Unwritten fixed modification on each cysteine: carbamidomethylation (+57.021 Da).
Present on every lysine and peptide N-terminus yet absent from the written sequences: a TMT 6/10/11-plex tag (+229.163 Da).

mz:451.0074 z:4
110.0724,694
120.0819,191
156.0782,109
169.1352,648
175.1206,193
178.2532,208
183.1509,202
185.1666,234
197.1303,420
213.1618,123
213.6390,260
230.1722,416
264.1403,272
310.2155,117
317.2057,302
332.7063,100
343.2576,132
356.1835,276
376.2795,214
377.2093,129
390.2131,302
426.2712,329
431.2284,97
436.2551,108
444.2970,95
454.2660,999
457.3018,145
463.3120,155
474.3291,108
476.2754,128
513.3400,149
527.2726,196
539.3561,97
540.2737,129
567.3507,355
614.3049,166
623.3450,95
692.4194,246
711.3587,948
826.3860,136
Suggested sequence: SHLPVIVDPSHGTGR
How sure: 99%
Mass error: +8.9 ppm; Share of listed intensity explained: 73%; Bonds covered: 10 of 14; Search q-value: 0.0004; Source protein: Phospho-2-dehydro-3-deoxyheptonate aldolase (Dhaf_3394, B8FPI0); Protein positions: 262-276; Taxon: Desulfitobacterium hafniense
Fragment assignments: 110.0724 is imm. H; 169.1352 is int PV-CO; 175.1206 is y1; 185.1666 is int VI-CO; 197.1303 is int PV; 213.1618 is int VI; 230.1722 is cleaved tag; 264.1403 is y5²⁺; 310.2155 is int LPV; 317.2057 is b1; 332.7063 is b4²⁺; 356.1835 is y7²⁺; 390.2131 is y4; 426.2712 is a2; 436.2551 is b2-H2O; 454.2660 is b2; 527.2726 is y5; 539.3561 is a3; 567.3507 is b3; 614.3049 is y6; 711.3587 is y7; 826.3860 is y8

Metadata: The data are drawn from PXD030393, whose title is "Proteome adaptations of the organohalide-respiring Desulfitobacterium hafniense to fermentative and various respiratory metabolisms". Source organism: Desulfitobacterium hafniense DCB-2. Sample conditions: strain: DCB-2; material: cells; extract: OFF-Gel peptide fraction; fraction: 10. Cleavage enzyme: trypsin. Instrument: Orbitrap Fusion Lumos, HCD.